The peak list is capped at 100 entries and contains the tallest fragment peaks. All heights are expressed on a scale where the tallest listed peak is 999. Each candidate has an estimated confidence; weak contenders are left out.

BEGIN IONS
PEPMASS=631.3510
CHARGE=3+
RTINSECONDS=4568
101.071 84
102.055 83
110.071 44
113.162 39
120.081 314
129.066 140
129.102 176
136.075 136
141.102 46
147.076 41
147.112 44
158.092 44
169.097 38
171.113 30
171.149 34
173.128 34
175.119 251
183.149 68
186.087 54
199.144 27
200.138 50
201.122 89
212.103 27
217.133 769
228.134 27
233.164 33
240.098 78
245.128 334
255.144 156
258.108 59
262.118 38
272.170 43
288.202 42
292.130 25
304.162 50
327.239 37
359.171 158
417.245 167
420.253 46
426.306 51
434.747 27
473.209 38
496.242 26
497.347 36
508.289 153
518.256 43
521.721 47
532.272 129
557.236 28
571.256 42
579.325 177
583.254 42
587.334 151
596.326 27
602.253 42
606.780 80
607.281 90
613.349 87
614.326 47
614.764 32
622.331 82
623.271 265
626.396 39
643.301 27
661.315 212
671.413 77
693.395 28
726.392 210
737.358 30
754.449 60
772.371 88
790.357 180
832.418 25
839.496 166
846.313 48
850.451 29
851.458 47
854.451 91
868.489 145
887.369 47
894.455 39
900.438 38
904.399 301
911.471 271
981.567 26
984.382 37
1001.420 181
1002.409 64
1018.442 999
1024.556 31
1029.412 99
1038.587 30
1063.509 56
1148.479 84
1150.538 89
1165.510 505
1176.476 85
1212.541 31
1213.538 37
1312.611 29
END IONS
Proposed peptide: KVVVAEQNLGQFAGYLR
Assignment confidence: 99%
Modified residues: none; Molecular formula: C86H138N24O24; Explained intensity: 23%; Cleavages seen: 12 of 16; Observed mass: 1891.031 Da; Residues the ladder does not order: K1-V3, E6-Q7, G14-Y15
Identified fragments:
ion	m/z
imm Q	101.071
imm E	102.055
imm F	120.081
imm Y	136.075
y1-NH3	158.092
y1	175.119
y2	288.202
int(AGY)	292.130
b3	327.239
b4	426.306
b8 2+	434.747
b5	497.347
y4	508.289
y5	579.325
y6	726.392
b7	754.449
b8-NH3	851.458
y7	854.451
b8	868.489
y8-NH3	894.455
y8	911.471
b9	981.567
y9	1024.556
b10	1038.587

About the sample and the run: The peptides result from digestion with trypsin. Spectra were recorded on Orbitrap Exploris 480 using HCD fragmentation.